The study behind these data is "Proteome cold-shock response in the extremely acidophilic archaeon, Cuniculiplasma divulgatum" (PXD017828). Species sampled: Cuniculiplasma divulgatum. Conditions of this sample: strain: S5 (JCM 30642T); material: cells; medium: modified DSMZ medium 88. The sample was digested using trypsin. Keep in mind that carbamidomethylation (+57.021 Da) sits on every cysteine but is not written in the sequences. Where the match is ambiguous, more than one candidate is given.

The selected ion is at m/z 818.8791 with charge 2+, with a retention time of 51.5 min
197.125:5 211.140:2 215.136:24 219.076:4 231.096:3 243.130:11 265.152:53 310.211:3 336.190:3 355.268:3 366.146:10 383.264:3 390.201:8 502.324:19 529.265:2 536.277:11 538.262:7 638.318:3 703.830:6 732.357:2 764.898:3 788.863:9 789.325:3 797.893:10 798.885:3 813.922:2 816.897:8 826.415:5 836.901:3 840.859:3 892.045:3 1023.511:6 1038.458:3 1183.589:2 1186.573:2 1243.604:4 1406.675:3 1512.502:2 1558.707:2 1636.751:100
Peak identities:
638.318	y5
1023.511	y9
1186.573	y10
1243.604	y11
1406.675	y12
703.830	y12^2
231.096	b2
1636.751	prec
Candidate: TEYGYGNTIQFSEK (0.90)
Chemical formula: C73H105N17O26
Precursor error: +1.2 ppm
Protein match: Tricorn protease (CSP5_0309, A0A1N5SQ32)
Position in protein: 131-144
Species: Cuniculiplasma divulgatum
Observed mass: 1635.744 Da